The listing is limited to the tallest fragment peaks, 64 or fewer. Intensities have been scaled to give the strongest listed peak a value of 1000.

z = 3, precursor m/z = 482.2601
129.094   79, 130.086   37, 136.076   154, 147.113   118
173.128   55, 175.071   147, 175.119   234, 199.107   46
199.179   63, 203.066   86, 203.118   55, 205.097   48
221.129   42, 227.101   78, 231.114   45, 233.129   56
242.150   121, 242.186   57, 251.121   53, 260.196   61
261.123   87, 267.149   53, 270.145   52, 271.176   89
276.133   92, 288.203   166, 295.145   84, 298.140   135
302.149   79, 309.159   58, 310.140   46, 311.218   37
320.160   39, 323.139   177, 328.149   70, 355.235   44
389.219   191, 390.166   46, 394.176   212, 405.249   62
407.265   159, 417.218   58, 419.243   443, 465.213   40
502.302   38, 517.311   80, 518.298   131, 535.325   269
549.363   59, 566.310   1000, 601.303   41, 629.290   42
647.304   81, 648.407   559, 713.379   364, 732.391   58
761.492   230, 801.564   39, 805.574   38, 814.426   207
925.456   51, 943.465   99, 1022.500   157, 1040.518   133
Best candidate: IKYPETFFMLR, probability 0.99
Molecular formula: C70H105N15O16S
Precursor error: +0.0 ppm
From protein: Serine/threonine-protein phosphatase (g.8105, A0A1B6GV15)
Protein positions: 107-117
Residues whose order the peaks leave open: I1-K2
Explained peaks: {"imm(Y)": 136.076, "y1+": 175.119, "int. PE-CO": 199.107, "int. PE": 227.101, "int. YP-CO": 233.129, "b2+": 242.186, "int. YP": 261.123, "int. FF-CO": 267.149, "y2-NH3+": 271.176, "y2+": 288.203, "int. FF": 295.145, "int. PET-H2O": 310.140, "int. PET": 328.149, "int. KYP": 389.219, "int. YPE": 390.166, "b3+": 405.249, "y3+": 419.243, "b4+": 502.302, "y4+": 566.310, "y5+": 713.379, "b6+": 732.391, "y6+": 814.426, "y7-H2O+": 925.456, "y7+": 943.465, "y8+": 1040.518}
Probable co-eluting peptide: DSIIQFLK (2+, m/z 482.28): y1+ 147.113, b2+ 203.066, y2+ 260.196, y3+ 407.265, y4+ 535.325, y5+ 648.407, y6+ 761.492

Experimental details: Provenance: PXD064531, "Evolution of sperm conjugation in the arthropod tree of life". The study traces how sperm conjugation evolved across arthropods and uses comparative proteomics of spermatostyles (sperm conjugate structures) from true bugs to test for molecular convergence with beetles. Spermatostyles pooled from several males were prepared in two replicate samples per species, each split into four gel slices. Conditions of this sample: organism: Cuerna striata; material: spermatostyles (pooled from several males); extract: SDS-PAGE gel slice, in-gel tryptic digest; fraction: gel slice 2. Digestion: trypsin. The instrument was Orbitrap Fusion Lumos.